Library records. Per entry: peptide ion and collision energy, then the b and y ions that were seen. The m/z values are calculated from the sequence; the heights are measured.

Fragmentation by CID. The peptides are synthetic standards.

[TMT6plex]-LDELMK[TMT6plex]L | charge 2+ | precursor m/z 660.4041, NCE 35
343.254 330 "b(1)"
458.281 999 "b(2)"
489.360 320 "y(2)"
587.324 450 "b(3)"
594.857 959 "b(6)++"
620.400 310 "y(3)"
700.408 260 "b(4)"
733.484 410 "y(4)"
831.448 230 "b(5)"
862.527 849 "y(5)"
977.554 460 "y(6)"

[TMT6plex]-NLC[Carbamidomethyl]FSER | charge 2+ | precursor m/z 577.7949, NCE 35
175.119 340 "y(1)"
269.635 100 "y(4)++"
304.162 60 "y(2)"
344.213 529 "b(1)"
391.194 80 "y(3)"
457.297 400 "b(2)"
538.262 230 "y(4)"
617.328 769 "b(3)"
698.293 340 "y(5)"
764.396 669 "b(4)"
811.377 430 "y(6)"
851.428 519 "b(5)"
980.471 999 "b(6)"

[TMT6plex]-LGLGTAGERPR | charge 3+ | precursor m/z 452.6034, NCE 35
175.119 450 "y(1)"
214.640 599 "y(3)++"
272.172 649 "y(2)"
307.672 150 "y(5)++"
343.254 549 "b(1)"
393.714 150 "y(7)++"
422.225 300 "y(8)++"
428.273 300 "y(3)"
507.278 999 "y(10)++"
513.360 549 "b(3)"
542.819 649 "b(9)++"
557.315 100 "y(4)"
570.381 849 "b(4)"
591.346 699 "b(10)++"
614.337 450 "y(5)"
671.429 599 "b(5)"
685.374 100 "y(6)"
742.466 100 "b(6)"
799.488 50 "b(7)"
928.530 350 "b(8)"

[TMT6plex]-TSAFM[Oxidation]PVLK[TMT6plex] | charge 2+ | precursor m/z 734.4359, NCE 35
331.218 220 "b(1)"
343.244 190 "y(4)++"
376.276 539 "y(1)"
416.762 20 "y(5)++"
418.250 110 "b(2)"
489.287 589 "b(3)"
490.296 140 "y(6)++"
525.815 20 "y(7)++"
569.331 30 "y(8)++"
588.428 40 "y(3)"
636.355 460 "b(4)"
685.481 999 "y(4)"
783.391 509 "b(5)"
832.516 140 "y(5)"
979.512 260 "b(7)"
1050.622 90 "y(7)"
1092.596 310 "b(8)"
1137.654 100 "y(8)"

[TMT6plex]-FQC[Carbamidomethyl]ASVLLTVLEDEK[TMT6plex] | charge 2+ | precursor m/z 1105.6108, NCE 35
376.276 210 "y(1)"
377.239 160 "b(1)"
505.318 989 "y(2)"
620.345 310 "y(3)"
644.882 30 "y(9)++"
665.328 250 "b(3)"
736.365 300 "b(4)"
737.932 10 "y(11)++"
749.388 270 "y(4)"
823.397 599 "b(5)"
862.472 639 "y(5)"
922.465 789 "b(6)"
961.540 410 "y(6)"
1035.549 999 "b(7)"
1062.588 809 "y(7)"
1148.634 639 "b(8)"
1175.672 569 "y(8)"
1249.681 310 "b(9)"
1288.756 769 "y(9)"
1348.750 70 "b(10)"
1387.825 200 "y(10)"
1461.834 160 "b(11)"
1474.857 310 "y(11)"
1545.894 170 "y(12)"
1590.876 120 "b(12)"
1705.924 519 "y(13)"
1833.983 100 "y(14)"
1834.946 160 "b(14)"

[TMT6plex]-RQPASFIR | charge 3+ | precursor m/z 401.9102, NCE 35
175.119 260 "y(1)"
193.639 150 "b(1)++"
257.669 200 "b(2)++"
261.655 10 "y(4)++"
288.203 100 "y(2)"
297.174 80 "y(5)++"
306.195 729 "b(3)++"
341.714 90 "b(4)++"
345.700 130 "y(6)++"
385.230 250 "b(5)++"
386.271 300 "b(1)"
435.271 140 "y(3)"
458.764 999 "b(6)++"
514.330 20 "b(2)"
515.306 689 "b(7)++"
522.303 609 "y(4)"
593.341 170 "y(5)"
690.393 300 "y(6)"
769.452 20 "b(5)"
818.452 40 "y(7)"
916.520 90 "b(6)"

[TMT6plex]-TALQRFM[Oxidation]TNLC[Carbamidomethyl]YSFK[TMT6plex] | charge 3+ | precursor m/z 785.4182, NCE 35
331.218 122 "b(1)"
376.276 459 "y(1)"
387.223 27 "y(4)++"
400.253 230 "b(5)++"
402.255 162 "b(2)"
467.239 54 "y(5)++"
473.787 122 "b(6)++"
515.339 243 "b(3)"
523.344 486 "y(2)"
547.305 54 "b(7)++"
580.802 81 "y(7)++"
597.829 122 "b(8)++"
610.376 999 "y(3)"
631.326 67 "y(8)++"
643.398 283 "b(4)"
654.850 405 "b(9)++"
704.844 108 "y(9)++"
711.392 419 "b(10)++"
773.440 783 "y(4)"
791.408 203 "b(11)++"
799.499 40 "b(5)"
856.429 135 "y(11)++"
872.939 351 "b(12)++"
916.455 283 "b(13)++"
920.458 203 "y(12)++"
933.470 621 "y(5)"
946.567 95 "b(6)"
977.000 175 "y(13)++"
989.989 243 "b(14)++"
1012.518 378 "y(14)++"
1046.554 216 "y(6)"
1093.603 54 "b(7)"
1160.597 135 "y(7)"
1194.650 81 "b(8)"
1261.645 81 "y(8)"
1308.693 13 "b(9)"
1408.680 13 "y(9)"
1421.777 54 "b(10)"
1581.808 13 "b(11)"